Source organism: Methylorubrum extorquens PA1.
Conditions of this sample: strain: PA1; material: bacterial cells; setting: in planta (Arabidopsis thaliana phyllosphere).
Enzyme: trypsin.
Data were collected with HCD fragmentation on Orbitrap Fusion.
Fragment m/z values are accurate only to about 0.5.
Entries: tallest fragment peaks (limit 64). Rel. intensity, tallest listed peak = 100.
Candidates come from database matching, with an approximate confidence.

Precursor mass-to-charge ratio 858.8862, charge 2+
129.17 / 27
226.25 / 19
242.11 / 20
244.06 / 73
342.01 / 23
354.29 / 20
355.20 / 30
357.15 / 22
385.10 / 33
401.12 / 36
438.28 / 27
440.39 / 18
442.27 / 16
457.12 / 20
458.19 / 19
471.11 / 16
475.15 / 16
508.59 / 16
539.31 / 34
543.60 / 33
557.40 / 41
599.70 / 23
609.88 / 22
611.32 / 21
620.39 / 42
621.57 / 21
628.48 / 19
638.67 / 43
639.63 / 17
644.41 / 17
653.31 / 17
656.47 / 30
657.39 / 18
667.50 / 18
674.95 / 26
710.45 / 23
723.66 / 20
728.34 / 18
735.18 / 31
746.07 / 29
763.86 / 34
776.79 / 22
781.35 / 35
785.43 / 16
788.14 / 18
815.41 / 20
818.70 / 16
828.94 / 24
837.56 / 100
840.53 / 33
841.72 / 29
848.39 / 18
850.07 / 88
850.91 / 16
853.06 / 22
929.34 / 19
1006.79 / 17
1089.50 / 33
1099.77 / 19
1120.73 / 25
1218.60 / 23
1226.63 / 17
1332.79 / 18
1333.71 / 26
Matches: {"[Carbamyl]-FGHNEGDEPAFTQPK": 0.75}
Fragment annotation: 129.17 = y1-18, 226.25 = y2-18, 244.06 = y2, 354.29 = y3-18, 357.15 = a3, 385.10 = b3, 471.11 = a4, 609.88 = y11^2+, 611.32 = b5-17, 620.39 = y5, 621.57 = y5 isotope, 735.18 = y13^2+, 763.86 = y14^2+, 850.07 = p-18^2+, 929.34 = b8, 1089.50 = y10, 1218.60 = y11, 1332.79 = y12